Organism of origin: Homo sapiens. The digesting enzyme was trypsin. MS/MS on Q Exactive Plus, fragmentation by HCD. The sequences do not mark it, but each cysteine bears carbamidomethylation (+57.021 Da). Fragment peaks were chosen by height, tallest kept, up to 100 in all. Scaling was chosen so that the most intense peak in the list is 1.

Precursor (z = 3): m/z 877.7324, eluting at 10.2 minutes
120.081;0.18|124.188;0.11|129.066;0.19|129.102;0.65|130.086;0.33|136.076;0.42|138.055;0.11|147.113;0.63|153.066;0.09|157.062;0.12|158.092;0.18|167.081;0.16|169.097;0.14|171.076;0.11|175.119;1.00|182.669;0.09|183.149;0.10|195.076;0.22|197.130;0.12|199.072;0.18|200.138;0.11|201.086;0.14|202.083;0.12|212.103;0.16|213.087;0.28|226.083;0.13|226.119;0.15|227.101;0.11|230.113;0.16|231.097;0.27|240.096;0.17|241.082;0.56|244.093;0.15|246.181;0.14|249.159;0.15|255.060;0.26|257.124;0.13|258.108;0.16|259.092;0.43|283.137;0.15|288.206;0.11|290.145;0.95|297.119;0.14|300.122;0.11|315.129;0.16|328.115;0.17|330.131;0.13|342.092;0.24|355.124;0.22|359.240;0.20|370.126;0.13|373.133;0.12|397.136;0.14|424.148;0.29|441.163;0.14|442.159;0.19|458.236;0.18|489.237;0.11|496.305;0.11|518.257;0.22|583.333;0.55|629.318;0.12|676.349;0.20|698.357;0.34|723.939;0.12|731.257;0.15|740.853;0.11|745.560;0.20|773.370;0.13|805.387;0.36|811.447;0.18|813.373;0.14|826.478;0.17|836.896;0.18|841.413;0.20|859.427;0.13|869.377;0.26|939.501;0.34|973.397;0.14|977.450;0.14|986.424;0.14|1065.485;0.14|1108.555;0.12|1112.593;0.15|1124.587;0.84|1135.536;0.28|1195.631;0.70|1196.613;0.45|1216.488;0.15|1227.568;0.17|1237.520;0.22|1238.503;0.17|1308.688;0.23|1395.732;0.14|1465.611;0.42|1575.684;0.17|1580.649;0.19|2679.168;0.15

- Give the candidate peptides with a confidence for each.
  EENSEESGTGDTSLAGQQLDSHALR
Estimated probability: 0.99

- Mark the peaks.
  175.119 = y1 | 288.206 = y2 | 359.240 = y3 | 496.305 = y4 | 583.333 = y5 | 698.357 = y6 | 811.447 = y7 | 939.501 = y8 | 1124.587 = y10 | 1195.631 = y11 | 1308.688 = y12 | 1395.732 = y13 | 259.092 = b2 | 373.133 = b3 | 158.092 = y1-NH3 | 241.082 = b2-H2O | 355.124 = b3-H2O | 442.159 = b4-H2O | 231.097 = a2 | 257.124 = internal AGQ